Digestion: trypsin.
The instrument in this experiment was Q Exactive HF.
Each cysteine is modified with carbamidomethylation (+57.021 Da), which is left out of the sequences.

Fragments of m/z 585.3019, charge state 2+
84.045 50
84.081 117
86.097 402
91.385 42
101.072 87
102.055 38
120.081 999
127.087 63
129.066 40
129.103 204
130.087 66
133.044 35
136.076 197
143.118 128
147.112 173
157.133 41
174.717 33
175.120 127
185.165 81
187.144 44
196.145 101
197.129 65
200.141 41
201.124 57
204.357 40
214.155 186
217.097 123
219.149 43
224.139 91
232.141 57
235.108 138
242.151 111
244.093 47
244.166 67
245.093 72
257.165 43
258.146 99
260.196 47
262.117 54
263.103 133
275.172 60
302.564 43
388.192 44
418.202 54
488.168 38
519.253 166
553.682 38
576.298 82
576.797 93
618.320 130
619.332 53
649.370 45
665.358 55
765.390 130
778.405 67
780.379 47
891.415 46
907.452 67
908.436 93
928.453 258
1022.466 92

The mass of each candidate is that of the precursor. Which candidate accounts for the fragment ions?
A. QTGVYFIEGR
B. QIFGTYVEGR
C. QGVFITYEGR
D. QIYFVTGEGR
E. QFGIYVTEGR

D fits best. Matched b and y ions: 2 for A, 4 for B, 2 for C, 8 for D and 2 for E.

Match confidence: almost certain, 99%
Fragment assignments:
m/z 84.05: immonium E-H2O
m/z 86.10: immonium L/I
m/z 101.07: a1
m/z 102.06: immonium E
m/z 120.08: immonium F
m/z 136.08: immonium Y
m/z 175.12: y1
m/z 201.12: int(VT)
m/z 214.16: a2
m/z 224.14: b2-H2O
m/z 232.14: y2
m/z 242.15: b2
m/z 244.09: int(GEG)
m/z 258.15: int(VTG)
m/z 388.19: b3-NH3
m/z 418.20: y4
m/z 519.25: y5
m/z 576.30: p-H2O++
m/z 576.80: p-H2O++ 13C
m/z 618.32: y6
m/z 765.39: y7
m/z 928.45: y8